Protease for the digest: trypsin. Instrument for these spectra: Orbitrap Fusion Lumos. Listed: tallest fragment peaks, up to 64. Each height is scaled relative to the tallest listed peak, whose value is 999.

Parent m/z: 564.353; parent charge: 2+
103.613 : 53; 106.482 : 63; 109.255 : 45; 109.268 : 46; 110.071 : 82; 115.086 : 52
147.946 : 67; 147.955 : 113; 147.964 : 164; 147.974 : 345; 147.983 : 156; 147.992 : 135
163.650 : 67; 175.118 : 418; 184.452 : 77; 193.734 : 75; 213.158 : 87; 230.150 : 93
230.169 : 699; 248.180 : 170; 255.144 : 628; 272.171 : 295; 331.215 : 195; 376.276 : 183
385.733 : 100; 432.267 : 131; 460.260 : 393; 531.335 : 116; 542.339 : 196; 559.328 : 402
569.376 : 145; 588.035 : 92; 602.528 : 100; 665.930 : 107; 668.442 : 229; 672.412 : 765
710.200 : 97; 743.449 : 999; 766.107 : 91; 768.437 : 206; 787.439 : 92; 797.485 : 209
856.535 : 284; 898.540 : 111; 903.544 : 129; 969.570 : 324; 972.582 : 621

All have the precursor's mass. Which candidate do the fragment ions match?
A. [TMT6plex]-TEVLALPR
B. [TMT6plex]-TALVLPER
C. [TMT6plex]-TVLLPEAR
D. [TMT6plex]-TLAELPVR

Answer: A, [TMT6plex]-TEVLALPR.

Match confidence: 0.99
Labelled peaks:
175.118: y1
272.171: y2
569.376: y5
668.442: y6
797.485: y7
331.215: b1
460.260: b2
559.328: b3
672.412: b4
743.449: b5
856.535: b6
255.144: y2-NH3
432.267: a2
531.335: a3
213.158: int. VL
230.169: whole tag